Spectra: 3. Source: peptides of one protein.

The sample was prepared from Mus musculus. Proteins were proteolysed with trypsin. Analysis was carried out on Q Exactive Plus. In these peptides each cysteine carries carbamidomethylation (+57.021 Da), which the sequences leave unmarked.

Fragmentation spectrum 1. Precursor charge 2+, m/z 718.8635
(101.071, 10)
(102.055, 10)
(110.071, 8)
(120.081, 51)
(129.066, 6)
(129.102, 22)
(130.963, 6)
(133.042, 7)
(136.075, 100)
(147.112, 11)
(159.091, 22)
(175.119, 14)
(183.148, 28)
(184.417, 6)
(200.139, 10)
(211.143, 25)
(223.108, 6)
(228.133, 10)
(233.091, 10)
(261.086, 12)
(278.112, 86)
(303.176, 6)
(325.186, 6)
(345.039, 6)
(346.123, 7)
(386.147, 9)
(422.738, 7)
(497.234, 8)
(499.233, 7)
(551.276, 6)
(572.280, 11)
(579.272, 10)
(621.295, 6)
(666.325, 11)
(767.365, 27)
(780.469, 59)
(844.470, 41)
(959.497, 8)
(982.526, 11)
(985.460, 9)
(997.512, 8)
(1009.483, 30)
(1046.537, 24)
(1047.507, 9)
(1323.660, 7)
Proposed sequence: YNISDPLM[Oxidation]ALQR
Estimated confidence: 99%
Alternative assignments: none close
Peak assignments: y1 at 175.119, y2 at 303.176, y7 at 844.470, y7^2 at 422.738, y8 at 959.497, y9 at 1046.537, b2 at 278.112, y7-CH4SO at 780.469, y9-CH4SO at 982.526, b2-NH3 at 261.086, imm. Q at 101.071, imm. Y at 136.075

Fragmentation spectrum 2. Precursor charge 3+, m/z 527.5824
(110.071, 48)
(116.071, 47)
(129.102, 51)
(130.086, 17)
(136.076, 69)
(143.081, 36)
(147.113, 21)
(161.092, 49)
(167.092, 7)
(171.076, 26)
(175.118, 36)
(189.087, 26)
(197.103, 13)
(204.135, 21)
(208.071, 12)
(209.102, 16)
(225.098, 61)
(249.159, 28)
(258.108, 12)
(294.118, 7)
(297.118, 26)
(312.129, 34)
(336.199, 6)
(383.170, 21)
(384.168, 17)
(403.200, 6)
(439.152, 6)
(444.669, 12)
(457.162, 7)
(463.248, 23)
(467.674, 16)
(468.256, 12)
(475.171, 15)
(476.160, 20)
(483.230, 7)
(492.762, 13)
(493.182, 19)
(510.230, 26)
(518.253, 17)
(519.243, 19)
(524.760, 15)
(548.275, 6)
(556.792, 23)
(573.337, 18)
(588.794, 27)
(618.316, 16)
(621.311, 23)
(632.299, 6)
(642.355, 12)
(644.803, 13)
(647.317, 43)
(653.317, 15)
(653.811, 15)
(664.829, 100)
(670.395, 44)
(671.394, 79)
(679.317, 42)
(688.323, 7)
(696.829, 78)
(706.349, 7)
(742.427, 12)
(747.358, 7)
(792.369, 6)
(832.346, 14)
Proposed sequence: STSEQGREPVTM[Oxidation]SR
Estimated confidence: 99%
Alternative assignments: none close
Peak assignments: y1 at 175.118, y4 at 510.230, y6 at 706.349, y9^2 at 524.760, y10^2 at 588.794, y11^2 at 653.317, y12^2 at 696.829, y13^2 at 747.358, b2 at 189.087, y6-CH4SO at 642.355, y9-CH4SO^2 at 492.762, y10-CH4SO^2 at 556.792, y11-CH4SO^2 at 621.311, y11-NH3^2 at 644.803, y12-CH4SO^2 at 664.829, y12-NH3^2 at 688.323, b2-H2O at 171.076, b3-H2O at 258.108, a2 at 161.092

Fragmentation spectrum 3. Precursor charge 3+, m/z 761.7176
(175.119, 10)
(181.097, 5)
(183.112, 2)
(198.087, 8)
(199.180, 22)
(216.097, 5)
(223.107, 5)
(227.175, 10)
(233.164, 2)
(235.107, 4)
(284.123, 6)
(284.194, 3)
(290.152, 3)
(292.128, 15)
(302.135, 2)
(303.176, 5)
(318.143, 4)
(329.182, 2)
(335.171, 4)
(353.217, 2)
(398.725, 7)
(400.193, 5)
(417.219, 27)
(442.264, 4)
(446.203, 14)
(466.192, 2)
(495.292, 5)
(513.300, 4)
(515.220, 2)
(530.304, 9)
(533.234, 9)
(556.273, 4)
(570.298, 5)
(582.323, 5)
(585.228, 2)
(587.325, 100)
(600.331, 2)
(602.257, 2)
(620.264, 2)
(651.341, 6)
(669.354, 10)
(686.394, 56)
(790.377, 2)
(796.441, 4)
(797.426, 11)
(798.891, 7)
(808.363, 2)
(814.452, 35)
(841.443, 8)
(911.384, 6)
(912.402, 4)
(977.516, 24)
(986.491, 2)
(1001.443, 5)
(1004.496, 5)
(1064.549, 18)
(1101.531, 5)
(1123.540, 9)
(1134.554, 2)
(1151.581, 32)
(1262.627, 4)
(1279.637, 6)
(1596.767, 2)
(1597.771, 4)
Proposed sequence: LLGSAASSPGYQSSYQVGINQR
Estimated confidence: 99%
Alternative assignments: none close
Peak assignments: y1 at 175.119, y2 at 303.176, y3 at 417.219, y4 at 530.304, y5 at 587.325, y6 at 686.394, y7 at 814.452, y8 at 977.516, y9 at 1064.549, y10 at 1151.581, y11 at 1279.637, y14 at 1596.767, y14^2 at 798.891, b2 at 227.175, b3 at 284.194, b5 at 442.264, b6 at 513.300, b7 at 600.331, b10 at 841.443, b11 at 1004.496, y3-NH3 at 400.193, y5-NH3 at 570.298, y7-NH3 at 797.426, y10-NH3 at 1134.554, y14-NH3^2 at 790.377, b4-H2O at 353.217, b6-H2O at 495.292, b7-H2O at 582.323, b8-H2O at 669.354, b11-H2O at 986.491, a2 at 199.180, internal-QS-H2O at 198.087, internal-QS at 216.097, internal-YQ at 292.128, internal-PGY at 318.143, internal-LGSA at 329.182, internal-PGYQ at 446.203, internal-YQSS at 466.192, internal-PGYQS at 533.234, internal-PGYQSS at 620.264, y14 iso1 at 1597.771

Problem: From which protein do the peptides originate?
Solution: CTTNBP2 N-terminal-like protein (Cttnbp2nl, Q99LJ0).

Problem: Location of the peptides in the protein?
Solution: YNISDPLMALQR (48-59), STSEQGREPVTMSR (285-298), LLGSAASSPGYQSSYQVGINQR (437-458).

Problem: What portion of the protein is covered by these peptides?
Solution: 48 of its 638 residues (8%).